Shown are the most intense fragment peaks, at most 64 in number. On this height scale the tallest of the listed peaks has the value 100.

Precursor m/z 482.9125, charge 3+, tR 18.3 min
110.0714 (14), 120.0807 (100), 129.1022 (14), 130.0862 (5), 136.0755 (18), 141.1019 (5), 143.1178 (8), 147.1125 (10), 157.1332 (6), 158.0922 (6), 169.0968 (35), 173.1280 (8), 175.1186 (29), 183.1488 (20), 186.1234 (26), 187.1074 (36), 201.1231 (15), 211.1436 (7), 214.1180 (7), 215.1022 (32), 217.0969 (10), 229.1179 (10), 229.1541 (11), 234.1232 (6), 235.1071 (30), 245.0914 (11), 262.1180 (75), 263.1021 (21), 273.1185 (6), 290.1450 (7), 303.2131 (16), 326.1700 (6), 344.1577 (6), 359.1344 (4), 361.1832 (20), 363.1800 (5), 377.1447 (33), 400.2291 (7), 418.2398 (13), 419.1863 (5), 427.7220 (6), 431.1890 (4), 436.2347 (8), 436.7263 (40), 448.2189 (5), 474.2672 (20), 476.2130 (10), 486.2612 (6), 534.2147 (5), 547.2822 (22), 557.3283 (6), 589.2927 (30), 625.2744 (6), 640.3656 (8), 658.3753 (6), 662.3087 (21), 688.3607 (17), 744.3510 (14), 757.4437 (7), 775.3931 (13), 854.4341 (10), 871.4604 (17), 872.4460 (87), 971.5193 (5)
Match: VDFNVPLDEN(+0.98)RK (0.99)
Intensity explained: 69%; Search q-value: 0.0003; From protein: Phosphoglycerate kinase (pgk, A3DBQ0); Protein positions: 23-34; Precursor neutral mass: 1445.716 Da; Stretches of unproven order: V1-D2, F3-N4
Peak assignments:
110.0714 14 n/a
120.0807 100 Imm-F
129.1022 14 y1-H2O
130.0862 5 y1-NH3
136.0755 18 n/a
141.1019 5 n/a
143.1178 8 n/a
147.1125 10 y1
157.1332 6 n/a
158.0922 6 n/a
169.0968 35 n/a
173.1280 8 n/a
175.1186 29 n/a
183.1488 20 int(PL-CO)
186.1234 26 int(NV-CO)
187.1074 36 a2
201.1231 15 int(LD-CO)
211.1436 7 int(PL)
214.1180 7 int(NV)
215.1022 32 b2
217.0969 10 n/a
229.1179 10 int(LD)
229.1541 11 n/a
234.1232 6 int(FN-CO)
235.1071 30 int(DF-CO)
245.0914 11 n/a
262.1180 75 int(FN)
263.1021 21 int(DF)
273.1185 6 n/a
290.1450 7 n/a
303.2131 16 y2
326.1700 6 int(PLD)
344.1577 6 b3-H2O
359.1344 4 n/a
361.1832 20 int(FNV)
363.1800 5 n/a
377.1447 33 int(DFN)
400.2291 7 y3-H2O
418.2398 13 y3
419.1863 5 n/a
427.7220 6 y7-H2O²⁺
431.1890 4 n/a
436.2347 8 n/a
436.7263 40 y7²⁺
448.2189 5 a4
474.2672 20 n/a
476.2130 10 b4
486.2612 6 y8²⁺
534.2147 5 n/a
547.2822 22 y4
557.3283 6 n/a
589.2927 30 n/a
625.2744 6 n/a
640.3656 8 n/a
658.3753 6 n/a
662.3087 21 y5
688.3607 17 n/a
744.3510 14 n/a
757.4437 7 n/a
775.3931 13 y6
854.4341 10 y7-H2O
871.4604 17 n/a
872.4460 87 y7
971.5193 5 y8

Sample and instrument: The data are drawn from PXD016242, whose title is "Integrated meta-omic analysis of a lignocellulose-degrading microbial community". Sample conditions: organism: SEM1b microbial consortium (Ruminiclostridium thermocellum, Coprothermobacter proteolyticus, Methanothermobacter thermautotrophicus and others); material: cells from culture; medium: spruce cellulose medium; time: 18 h. Digestion enzyme: trypsin. Run on Q Exactive, fragmented with HCD.